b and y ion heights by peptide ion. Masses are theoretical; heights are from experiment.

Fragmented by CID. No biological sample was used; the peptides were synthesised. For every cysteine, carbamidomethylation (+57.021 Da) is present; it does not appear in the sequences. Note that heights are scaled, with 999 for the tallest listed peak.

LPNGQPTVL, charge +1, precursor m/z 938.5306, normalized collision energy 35
325.187 | 21 b_3
382.208 | 43 b_4
429.271 | 215 y_4
510.267 | 398 b_5
557.329 | 11 y_5
614.351 | 32 y_6
708.367 | 107 b_7
807.436 | 999 b_8
825.446 | 247 y_8

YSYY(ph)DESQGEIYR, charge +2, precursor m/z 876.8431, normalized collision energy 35
338.182 | 360 y_2
414.166 | 40 b_3
451.266 | 450 y_3
580.309 | 140 y_4
637.330 | 999 y_5
657.196 | 290 b_4
670.264 | 20 y_10^2
751.795 | 809 y_11^2
765.389 | 350 y_6
772.223 | 240 b_5
795.311 | 200 y_12^2
852.421 | 809 y_7
901.265 | 110 b_6
981.464 | 380 y_8
988.297 | 80 b_7
1096.491 | 659 y_9
1116.356 | 270 b_8
1173.377 | 60 b_9
1302.420 | 260 b_10
1339.520 | 400 y_10
1415.504 | 230 b_11
1502.583 | 90 y_11
1578.567 | 130 b_12
1589.616 | 10 y_12

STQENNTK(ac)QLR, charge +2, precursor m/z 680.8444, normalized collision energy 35
288.203 | 230 y_2
317.146 | 30 b_3
416.262 | 529 y_3
446.188 | 140 b_4
560.231 | 130 b_5
586.367 | 240 y_4
586.805 | 999 y_9^2
637.328 | 80 y_10^2
674.274 | 30 b_6
687.415 | 310 y_5
775.322 | 70 b_7
801.458 | 340 y_6
915.501 | 559 y_7
945.427 | 120 b_8
1044.543 | 470 y_8
1073.486 | 120 b_9
1172.602 | 50 y_9
1186.570 | 210 b_10

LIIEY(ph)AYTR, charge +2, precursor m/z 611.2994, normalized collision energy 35
227.175 | 180 b_2
276.167 | 50 y_2
340.259 | 60 b_3
439.230 | 50 y_3
441.673 | 30 y_6^2
469.302 | 60 b_4
498.215 | 999 y_7^2
510.267 | 70 y_4
554.757 | 30 y_8^2
712.332 | 40 b_5
753.297 | 220 y_5
783.369 | 40 b_6
882.339 | 350 y_6
946.432 | 60 b_7
995.423 | 739 y_7
1047.480 | 40 b_8
1108.507 | 10 y_8

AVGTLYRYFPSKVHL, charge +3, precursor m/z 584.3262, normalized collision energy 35
171.113 | 26 b_2
269.161 | 26 y_2
329.182 | 13 b_4
340.708 | 92 y_6^2
414.242 | 13 y_7^2
442.266 | 26 b_5
462.751 | 26 b_8^2
536.285 | 79 b_9^2
573.825 | 26 y_9^2
655.356 | 105 y_10^2
680.409 | 381 y_6
711.898 | 105 y_11^2
741.909 | 13 b_13^2
762.422 | 145 y_12^2
790.933 | 999 y_13^2
810.438 | 79 b_14^2
827.477 | 13 y_7
840.467 | 26 y_14^2
924.494 | 39 b_8
1071.562 | 39 b_9

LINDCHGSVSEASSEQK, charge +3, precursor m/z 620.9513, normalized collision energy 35
227.175 | 71 b_2
275.171 | 10 y_2
433.199 | 50 y_8^2
449.198 | 10 b_8^2
456.245 | 20 b_4
482.733 | 10 y_9^2
491.246 | 61 y_4
498.732 | 30 b_9^2
542.248 | 50 b_10^2
578.278 | 151 y_5
606.769 | 61 b_11^2
642.288 | 50 b_12^2
649.315 | 161 y_6
685.804 | 20 b_13^2
703.304 | 50 y_13^2
760.818 | 61 y_14^2
778.358 | 81 y_7
793.841 | 10 b_15^2
810.356 | 71 b_7
817.839 | 999 y_15^2
857.870 | 20 b_16^2
865.390 | 161 y_8
874.381 | 101 y_16^2
897.388 | 20 b_8
964.458 | 20 y_9
996.457 | 50 b_9

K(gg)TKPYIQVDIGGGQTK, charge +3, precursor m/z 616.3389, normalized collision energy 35
236.648 | 10 b_3^2
248.160 | 30 y_2
285.174 | 40 b_4^2
330.687 | 40 y_7^2
344.193 | 60 b_2
376.219 | 20 y_3
388.201 | 10 y_8^2
423.248 | 140 b_6^2
433.241 | 100 y_4
437.735 | 110 y_9^2
472.288 | 100 b_3
487.277 | 709 b_7^2
490.262 | 320 y_5
501.764 | 120 y_10^2
536.811 | 809 b_8^2
547.283 | 999 y_6
558.306 | 180 y_11^2
569.341 | 60 b_4
594.325 | 889 b_9^2
639.838 | 30 y_12^2
650.867 | 819 b_10^2
660.367 | 360 y_7
679.377 | 260 b_11^2
688.364 | 80 y_13^2
707.888 | 160 b_12^2
732.404 | 110 b_5
736.399 | 60 b_13^2
752.412 | 70 y_14^2
775.394 | 699 y_8
800.428 | 200 b_14^2
802.936 | 110 y_15^2
845.488 | 220 b_6
850.952 | 210 b_15^2
874.463 | 450 y_9
973.547 | 110 b_7
1002.521 | 50 y_10
1072.615 | 30 b_8
1187.642 | 20 b_9
1300.726 | 20 b_10

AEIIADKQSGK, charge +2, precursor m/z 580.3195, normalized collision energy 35
201.087 | 210 b_2
314.171 | 360 b_3
367.196 | 20 y_7^2
419.225 | 60 y_4
423.738 | 120 y_8^2
427.255 | 110 b_4
480.280 | 849 y_9^2
498.292 | 50 b_5
507.267 | 10 b_10^2
544.801 | 100 y_10^2
547.320 | 370 y_5
613.319 | 140 b_6
662.347 | 330 y_6
733.384 | 999 y_7
741.414 | 20 b_7
846.468 | 709 y_8
959.552 | 200 y_9
1013.526 | 80 b_10

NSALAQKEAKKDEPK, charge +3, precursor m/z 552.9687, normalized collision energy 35
202.082 | 92 b_2
244.166 | 379 y_2
273.119 | 195 b_3
373.208 | 80 y_3
386.203 | 46 b_4
408.235 | 276 y_7^2
457.241 | 34 b_5
472.756 | 34 y_8^2
488.235 | 46 y_4
521.288 | 46 b_10^2
536.803 | 57 y_9^2
585.299 | 46 b_6
600.833 | 80 y_10^2
616.330 | 92 y_5
636.351 | 425 y_11^2
642.849 | 230 b_12^2
692.893 | 643 y_12^2
707.370 | 999 b_13^2
713.394 | 23 b_7
728.412 | 723 y_13^2
744.425 | 23 y_6
755.897 | 92 b_14^2
771.928 | 115 y_14^2
815.462 | 23 y_7
842.437 | 115 b_8
913.474 | 23 b_9
944.505 | 11 y_8

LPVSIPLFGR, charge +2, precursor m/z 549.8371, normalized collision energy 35
211.144 | 40 b_2
310.213 | 40 b_3
351.719 | 20 y_6^2
379.209 | 110 y_3
397.245 | 140 b_4
492.293 | 100 y_4
493.295 | 270 y_9^2
510.329 | 260 b_5
589.346 | 999 y_5
702.430 | 130 y_6
789.462 | 230 y_7
888.530 | 110 y_8
985.583 | 10 y_9

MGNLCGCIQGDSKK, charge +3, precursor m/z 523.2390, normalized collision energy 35
189.069 | 30 b_2
303.112 | 60 b_3
362.240 | 30 y_3
388.219 | 60 y_7^2
416.196 | 30 b_4
468.234 | 10 y_8^2
477.267 | 10 y_4
496.745 | 60 y_9^2
534.288 | 50 y_5
576.760 | 330 y_10^2
633.248 | 180 b_6
662.347 | 50 y_6
690.324 | 340 y_12^2
711.302 | 30 b_13^2
718.835 | 999 y_13^2
775.431 | 20 y_7
793.279 | 20 b_7

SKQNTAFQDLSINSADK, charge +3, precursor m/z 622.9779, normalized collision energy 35
229.622 | 30 b_4^2
262.140 | 90 y_2
315.664 | 40 b_6^2
324.172 | 10 y_6^2
333.177 | 20 y_3
344.193 | 10 b_3
367.688 | 30 y_7^2
389.198 | 80 b_7^2
420.209 | 90 y_4
424.230 | 90 y_8^2
453.227 | 190 b_8^2
458.236 | 100 b_4
481.743 | 50 y_9^2
510.741 | 230 b_9^2
534.252 | 460 y_5
545.772 | 230 y_10^2
559.283 | 240 b_5
567.283 | 749 b_10^2
610.799 | 500 b_11^2
630.321 | 200 b_6
647.336 | 430 y_6
654.825 | 50 y_12^2
667.341 | 160 b_12^2
705.349 | 120 y_13^2
724.362 | 120 b_13^2
734.368 | 999 y_7
762.370 | 30 y_14^2
767.878 | 30 b_14^2
777.389 | 190 b_7
803.397 | 50 b_15^2
826.400 | 30 y_15^2
847.452 | 200 y_8
860.910 | 80 b_16^2
890.447 | 10 y_16^2
905.448 | 50 b_8
962.479 | 310 y_9
1020.474 | 70 b_9
1090.537 | 30 y_10
1133.559 | 20 b_10

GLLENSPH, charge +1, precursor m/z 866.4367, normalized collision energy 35
253.130 | 430 y_2
284.197 | 50 b_3
340.162 | 250 y_3
413.239 | 50 b_4
454.204 | 480 y_4
527.282 | 40 b_5
583.247 | 430 y_5
614.314 | 470 b_6
696.331 | 999 y_6
711.367 | 220 b_7
809.415 | 50 y_7

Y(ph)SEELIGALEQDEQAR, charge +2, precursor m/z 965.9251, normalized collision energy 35
331.069 | 20 b_2
374.215 | 20 y_3
460.112 | 20 b_3
503.257 | 40 y_4
589.154 | 40 b_4
615.310 | 20 y_11^2
618.284 | 70 y_5
671.852 | 10 y_12^2
702.238 | 170 b_5
736.373 | 30 y_13^2
746.343 | 140 y_6
800.894 | 50 y_14^2
815.322 | 360 b_6
844.410 | 50 y_15^2
872.344 | 80 b_7
875.385 | 320 y_7
943.381 | 350 b_8
988.469 | 390 y_8
1056.465 | 200 b_9
1059.506 | 130 y_9
1116.528 | 999 y_10
1185.508 | 80 b_10
1229.612 | 260 y_11
1313.566 | 50 b_11
1342.696 | 90 y_12
1428.593 | 30 b_12
1471.739 | 20 y_13
1557.636 | 30 b_13
1685.694 | 20 b_14
1756.731 | 40 b_15